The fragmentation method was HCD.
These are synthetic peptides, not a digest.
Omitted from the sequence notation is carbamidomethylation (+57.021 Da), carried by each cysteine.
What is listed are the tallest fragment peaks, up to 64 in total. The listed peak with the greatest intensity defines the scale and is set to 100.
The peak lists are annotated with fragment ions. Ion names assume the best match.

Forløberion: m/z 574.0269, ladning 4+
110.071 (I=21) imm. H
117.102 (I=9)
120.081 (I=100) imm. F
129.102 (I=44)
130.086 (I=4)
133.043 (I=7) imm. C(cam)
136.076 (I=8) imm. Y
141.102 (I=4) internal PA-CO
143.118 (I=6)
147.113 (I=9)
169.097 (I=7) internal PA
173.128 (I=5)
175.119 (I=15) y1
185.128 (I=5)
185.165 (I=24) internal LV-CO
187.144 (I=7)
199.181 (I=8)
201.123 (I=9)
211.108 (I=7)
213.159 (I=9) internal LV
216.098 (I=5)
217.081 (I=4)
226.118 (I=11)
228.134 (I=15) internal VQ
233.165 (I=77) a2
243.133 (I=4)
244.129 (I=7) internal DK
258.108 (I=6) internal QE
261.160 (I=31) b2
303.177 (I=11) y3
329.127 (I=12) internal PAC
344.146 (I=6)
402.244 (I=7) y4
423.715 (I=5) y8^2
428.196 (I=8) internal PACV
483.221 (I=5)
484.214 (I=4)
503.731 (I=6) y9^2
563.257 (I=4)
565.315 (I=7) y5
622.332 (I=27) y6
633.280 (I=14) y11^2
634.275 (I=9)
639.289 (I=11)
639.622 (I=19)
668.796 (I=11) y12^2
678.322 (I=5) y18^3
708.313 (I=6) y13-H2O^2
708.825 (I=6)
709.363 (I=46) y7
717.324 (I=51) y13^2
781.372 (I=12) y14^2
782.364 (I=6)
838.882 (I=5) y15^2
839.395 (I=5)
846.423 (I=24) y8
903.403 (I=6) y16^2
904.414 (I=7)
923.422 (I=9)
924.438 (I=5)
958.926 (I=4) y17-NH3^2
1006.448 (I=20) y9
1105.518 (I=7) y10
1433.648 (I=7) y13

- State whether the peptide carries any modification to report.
  No modification to report.

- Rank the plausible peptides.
  - FLVQEDKPACVCHSGYVGAR (prob. 99%)